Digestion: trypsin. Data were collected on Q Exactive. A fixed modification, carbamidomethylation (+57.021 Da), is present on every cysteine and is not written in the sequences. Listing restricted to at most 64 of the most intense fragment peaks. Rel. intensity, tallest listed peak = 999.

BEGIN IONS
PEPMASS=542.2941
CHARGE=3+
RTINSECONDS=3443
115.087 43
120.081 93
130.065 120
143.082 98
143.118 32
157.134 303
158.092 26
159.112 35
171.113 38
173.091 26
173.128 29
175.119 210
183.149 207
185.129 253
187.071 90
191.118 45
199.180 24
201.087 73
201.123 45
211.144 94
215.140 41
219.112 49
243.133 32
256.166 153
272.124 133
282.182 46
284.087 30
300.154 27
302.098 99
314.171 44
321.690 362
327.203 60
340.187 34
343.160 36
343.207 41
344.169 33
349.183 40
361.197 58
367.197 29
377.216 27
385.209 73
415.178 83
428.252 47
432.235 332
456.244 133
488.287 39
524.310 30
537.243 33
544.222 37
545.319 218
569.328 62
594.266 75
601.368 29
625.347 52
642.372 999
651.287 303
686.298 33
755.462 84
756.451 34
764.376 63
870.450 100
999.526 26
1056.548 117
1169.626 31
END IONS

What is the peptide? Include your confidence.
ALAAELGEDLPIAWR
Conf.: near certain, 99%

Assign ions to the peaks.
* 115.09 = int AA-CO
* 143.08 = int AA
* 143.12 = int LG-CO
* 157.13 = a(2)
* 158.09 = y(1)-NH3
* 171.11 = int LG
* 173.09 = int AE-CO
* 175.12 = y(1)
* 183.15 = int LP-CO
* 185.13 = b(2)
* 187.07 = int GE
* 201.09 = int AE
* 211.14 = int LP
* 215.14 = int EL-CO
* 243.13 = int EL
* 256.17 = b(3)
* 272.12 = int AAE
* 282.18 = int PIA
* 284.09 = int GED-H2O
* 300.15 = int ELG
* 302.10 = int GED
* 314.17 = int AEL
* 321.69 = y(5)++
* 327.20 = b(4)
* 344.17 = y(2)-NH3
* 361.20 = y(2)
* 385.21 = int LAAE
* 428.25 = a(5)
* 432.24 = y(3)
* 456.24 = b(5)
* 545.32 = y(4)
* 569.33 = b(6)
* 625.35 = y(5)-NH3
* 642.37 = y(5)
* 755.46 = y(6)
* 999.53 = y(8)
* 1056.55 = y(9)
* 1169.63 = y(10)

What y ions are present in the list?
y1, y2, y3, y4, y5, y6, y8, y9 and y10.

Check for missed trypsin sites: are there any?
No, none.